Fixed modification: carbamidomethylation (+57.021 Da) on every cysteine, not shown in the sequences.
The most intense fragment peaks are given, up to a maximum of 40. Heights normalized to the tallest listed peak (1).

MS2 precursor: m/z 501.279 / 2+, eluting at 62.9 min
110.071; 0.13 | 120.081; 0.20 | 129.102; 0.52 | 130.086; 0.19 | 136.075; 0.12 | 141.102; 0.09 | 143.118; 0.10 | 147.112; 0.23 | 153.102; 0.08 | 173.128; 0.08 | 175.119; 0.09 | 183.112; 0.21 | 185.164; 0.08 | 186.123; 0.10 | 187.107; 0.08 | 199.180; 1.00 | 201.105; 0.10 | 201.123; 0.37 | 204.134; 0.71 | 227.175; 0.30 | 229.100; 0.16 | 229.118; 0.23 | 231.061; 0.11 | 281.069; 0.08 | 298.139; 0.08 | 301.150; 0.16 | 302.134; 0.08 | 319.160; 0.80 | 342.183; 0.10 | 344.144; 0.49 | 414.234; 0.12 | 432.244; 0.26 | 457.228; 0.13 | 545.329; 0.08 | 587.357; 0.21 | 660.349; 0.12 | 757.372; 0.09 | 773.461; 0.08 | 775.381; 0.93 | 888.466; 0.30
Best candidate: ILDDIIN(deam)GK
Confidence: confident
Mods: deamidation on N7
Theoretical neutral mass: 1000.5441 Da
Matched intensity: 79%
Bond coverage: 8 of 8
Observed mass: 1000.543 Da
Stretches of unproven order: none
Annotation: 147.112 (y1); 204.134 (y2); 319.160 (y3); 432.244 (y4); 545.329 (y5); 660.349 (y6); 775.381 (y7); 888.466 (y8); 227.175 (b2); 457.228 (b4); 129.102 (y1-H2O); 130.086 (y1-NH3); 186.123 (y2-H2O); 187.107 (y2-NH3); 301.150 (y3-H2O); 302.134 (y3-NH3); 414.234 (y4-H2O); 757.372 (y7-H2O); 199.180 (a2); 201.123 (LD-CO internal); 229.118 (LD internal); 231.061 (DD internal); 344.144 (LDD internal)

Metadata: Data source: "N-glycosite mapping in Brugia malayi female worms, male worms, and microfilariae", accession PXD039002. organism=Brugia malayi. Experimental condition: material: microfilariae; time: microfilariae; treatment: PNGase F deglycosylation in 18O water; extract: total tryptic peptides (no enrichment). Enzymatic digestion was performed using trypsin. Setup: Q Exactive, HCD.